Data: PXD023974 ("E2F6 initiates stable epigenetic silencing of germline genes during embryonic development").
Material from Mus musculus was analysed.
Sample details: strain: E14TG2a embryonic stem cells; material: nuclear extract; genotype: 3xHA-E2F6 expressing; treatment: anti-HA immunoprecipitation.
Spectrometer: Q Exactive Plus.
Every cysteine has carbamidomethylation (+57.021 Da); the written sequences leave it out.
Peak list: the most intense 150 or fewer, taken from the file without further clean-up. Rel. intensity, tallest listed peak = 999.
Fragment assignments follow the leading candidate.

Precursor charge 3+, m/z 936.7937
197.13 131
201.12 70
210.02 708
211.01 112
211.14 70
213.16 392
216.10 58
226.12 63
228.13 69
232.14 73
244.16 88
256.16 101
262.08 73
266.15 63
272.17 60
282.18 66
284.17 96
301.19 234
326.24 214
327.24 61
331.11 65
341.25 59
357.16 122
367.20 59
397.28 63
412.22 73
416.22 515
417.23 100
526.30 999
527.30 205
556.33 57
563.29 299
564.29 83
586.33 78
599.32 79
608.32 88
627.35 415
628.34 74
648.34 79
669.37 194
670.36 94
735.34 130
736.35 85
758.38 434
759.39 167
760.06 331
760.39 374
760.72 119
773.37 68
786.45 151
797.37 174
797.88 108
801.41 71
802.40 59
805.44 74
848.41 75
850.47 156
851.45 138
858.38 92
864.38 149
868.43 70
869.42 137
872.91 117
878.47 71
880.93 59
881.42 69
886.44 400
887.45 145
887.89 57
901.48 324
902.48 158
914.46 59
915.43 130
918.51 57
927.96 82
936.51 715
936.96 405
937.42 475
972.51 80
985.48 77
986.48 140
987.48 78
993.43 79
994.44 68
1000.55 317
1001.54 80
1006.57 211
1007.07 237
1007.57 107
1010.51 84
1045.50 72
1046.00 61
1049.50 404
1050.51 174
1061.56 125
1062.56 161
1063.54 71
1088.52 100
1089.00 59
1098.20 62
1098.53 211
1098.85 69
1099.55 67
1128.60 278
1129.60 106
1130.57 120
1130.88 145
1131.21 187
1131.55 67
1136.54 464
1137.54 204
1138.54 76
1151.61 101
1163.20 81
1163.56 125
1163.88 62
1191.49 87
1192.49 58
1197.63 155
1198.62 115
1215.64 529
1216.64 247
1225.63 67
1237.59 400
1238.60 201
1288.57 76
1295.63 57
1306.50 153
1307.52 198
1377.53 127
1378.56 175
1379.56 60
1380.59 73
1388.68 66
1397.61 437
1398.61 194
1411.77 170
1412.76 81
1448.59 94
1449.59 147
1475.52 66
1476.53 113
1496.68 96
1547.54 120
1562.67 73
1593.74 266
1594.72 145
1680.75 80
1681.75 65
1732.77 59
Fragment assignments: 244.16 y_2 +PK, 301.19 y_3 +G, 526.30 y_5 +PQ, 627.35 y_6 +T, 758.38 y_7 +M, 886.44 y_8 +Q, 1049.50 y_9 +Y, 1136.54 y_10 +S, 1237.59 y_11 +T, 1397.61 y_12 +C, 1496.68 y_13 +V, 1593.74 y_14 +P, 797.37 y_14^2, 341.25 b_3 +KVL, 586.33 b_5 +NM, 786.45 b_7 +TV, 901.48 b_8 +D, 1000.55 b_9 +V, 1128.60 b_10 +Q, 1215.64 b_11 +S, 608.32 b_11^2, 412.22 y_4-NH3, 868.43 y_8-H2O, 869.42 y_8-NH3, 1380.59 y_12-NH3, 211.14 b_2-NH3, 669.37 b_6-H2O, 670.36 b_6-NH3, 1197.63 b_11-H2O, 599.32 b_11-H2O^2, 197.13 int. PV, 201.12 int. TV, 213.16 int. VL, 216.10 int. QS, 226.12 int. PQ, 228.13 int. LN, 262.08 int. CT, 357.16 int. PVC, 527.30 y_5+i, 628.34 y_6+i, 759.39 y_7+i, 797.88 y_14^2+i, 887.45 y_8+i, 902.48 b_8+i, 1001.54 b_9+i, 1050.51 y_9+i, 1129.60 b_10+i, 1137.54 y_10+i, 1138.54 y_10+2i, 1198.62 b_11-H2O+i, 1216.64 b_11+i, 1238.60 y_11+i, 1398.61 y_12+i, 1594.72 y_14+i
Call: KVLNMTVDVQSPVCTSYQMTPQGPK
Reliability: secure, 99%
Mods: only the fixed ones
Molecular formula: C120H198N32O39S3
Calculated monoisotopic mass: 2807.3656 Da
Error: -2.3 ppm
Intensity explained: 47%
Backbone bonds with an ion: 18 of 24
From protein: Inner centromere protein (Incenp, Q9WU62)
Protein positions: 756-780
Precursor neutral mass: 2807.359 Da